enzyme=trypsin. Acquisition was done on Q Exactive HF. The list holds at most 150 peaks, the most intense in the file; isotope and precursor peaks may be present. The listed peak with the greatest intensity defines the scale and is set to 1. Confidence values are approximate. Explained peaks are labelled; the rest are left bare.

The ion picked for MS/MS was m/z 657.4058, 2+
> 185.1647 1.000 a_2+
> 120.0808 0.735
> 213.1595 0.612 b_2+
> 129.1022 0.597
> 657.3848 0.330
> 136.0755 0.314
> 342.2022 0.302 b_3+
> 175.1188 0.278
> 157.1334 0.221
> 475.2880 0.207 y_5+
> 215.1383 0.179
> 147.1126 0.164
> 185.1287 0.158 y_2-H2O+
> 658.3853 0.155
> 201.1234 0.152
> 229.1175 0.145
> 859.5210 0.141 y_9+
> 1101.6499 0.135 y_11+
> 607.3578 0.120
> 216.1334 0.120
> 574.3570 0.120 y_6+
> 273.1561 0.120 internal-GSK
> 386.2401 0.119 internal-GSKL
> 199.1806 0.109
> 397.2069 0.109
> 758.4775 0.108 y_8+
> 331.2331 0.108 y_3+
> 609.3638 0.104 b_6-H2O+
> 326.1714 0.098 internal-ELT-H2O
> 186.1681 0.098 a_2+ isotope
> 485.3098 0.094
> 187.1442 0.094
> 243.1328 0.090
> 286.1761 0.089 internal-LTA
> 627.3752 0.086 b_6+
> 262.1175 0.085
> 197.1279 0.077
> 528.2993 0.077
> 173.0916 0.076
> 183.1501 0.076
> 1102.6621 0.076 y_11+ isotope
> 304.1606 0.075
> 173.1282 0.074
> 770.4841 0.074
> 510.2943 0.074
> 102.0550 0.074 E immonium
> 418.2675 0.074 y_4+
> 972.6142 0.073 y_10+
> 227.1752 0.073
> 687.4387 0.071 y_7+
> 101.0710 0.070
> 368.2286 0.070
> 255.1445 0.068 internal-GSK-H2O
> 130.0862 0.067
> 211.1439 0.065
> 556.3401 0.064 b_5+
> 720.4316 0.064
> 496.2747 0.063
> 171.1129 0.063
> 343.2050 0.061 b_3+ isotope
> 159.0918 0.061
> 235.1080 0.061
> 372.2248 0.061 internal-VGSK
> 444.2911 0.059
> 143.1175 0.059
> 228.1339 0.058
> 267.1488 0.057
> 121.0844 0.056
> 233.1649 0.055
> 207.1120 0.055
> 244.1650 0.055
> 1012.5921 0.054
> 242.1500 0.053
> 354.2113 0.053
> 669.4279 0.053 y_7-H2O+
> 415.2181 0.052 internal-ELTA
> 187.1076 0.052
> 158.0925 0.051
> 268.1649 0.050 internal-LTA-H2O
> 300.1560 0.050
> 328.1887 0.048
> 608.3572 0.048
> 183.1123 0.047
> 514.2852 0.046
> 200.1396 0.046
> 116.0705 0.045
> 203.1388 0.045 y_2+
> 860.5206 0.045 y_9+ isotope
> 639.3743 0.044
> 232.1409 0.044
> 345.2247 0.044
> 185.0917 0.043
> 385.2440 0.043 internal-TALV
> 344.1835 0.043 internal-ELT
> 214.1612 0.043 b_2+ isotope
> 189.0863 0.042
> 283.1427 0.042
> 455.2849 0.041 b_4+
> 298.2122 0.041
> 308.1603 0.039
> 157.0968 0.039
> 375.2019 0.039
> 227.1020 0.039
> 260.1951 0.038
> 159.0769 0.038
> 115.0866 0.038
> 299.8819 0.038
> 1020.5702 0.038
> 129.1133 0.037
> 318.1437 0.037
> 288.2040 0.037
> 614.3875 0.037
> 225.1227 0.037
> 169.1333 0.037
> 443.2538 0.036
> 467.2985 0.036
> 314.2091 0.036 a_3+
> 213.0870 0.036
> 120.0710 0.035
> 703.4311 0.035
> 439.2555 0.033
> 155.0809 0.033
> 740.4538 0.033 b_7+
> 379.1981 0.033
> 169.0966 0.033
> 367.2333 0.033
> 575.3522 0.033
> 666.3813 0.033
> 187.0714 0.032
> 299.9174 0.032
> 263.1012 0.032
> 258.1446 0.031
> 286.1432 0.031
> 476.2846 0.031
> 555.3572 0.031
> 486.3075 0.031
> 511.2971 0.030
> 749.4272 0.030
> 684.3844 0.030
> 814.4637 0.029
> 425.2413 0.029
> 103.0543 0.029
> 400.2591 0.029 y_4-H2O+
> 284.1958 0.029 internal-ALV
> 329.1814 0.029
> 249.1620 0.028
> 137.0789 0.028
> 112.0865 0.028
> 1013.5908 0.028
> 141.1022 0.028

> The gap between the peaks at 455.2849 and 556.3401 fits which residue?
The distance between the peaks is 101.0552, which fits the residue mass of threonine (T), 101.0477.

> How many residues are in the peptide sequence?
Residues: 13.

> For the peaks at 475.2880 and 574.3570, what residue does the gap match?
The gap amounts to 99.0690; the matching residue is valine (V) at residue mass 99.0684.

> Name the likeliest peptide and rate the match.
LVELTALVGSKLA (99%)

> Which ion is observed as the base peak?
It is a_2+ at m/z 185.1647: the first 2 residues (LV), charge 1+, minus CO.

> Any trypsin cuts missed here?
The peptide has 1, after K11.

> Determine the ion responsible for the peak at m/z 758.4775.
The signal at m/z 758.4775 corresponds to y_8+, namely the last 8 residues (ALVGSKLA), charge 1+.

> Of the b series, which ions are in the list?
b2, b3, b4, b5, b6 and b7.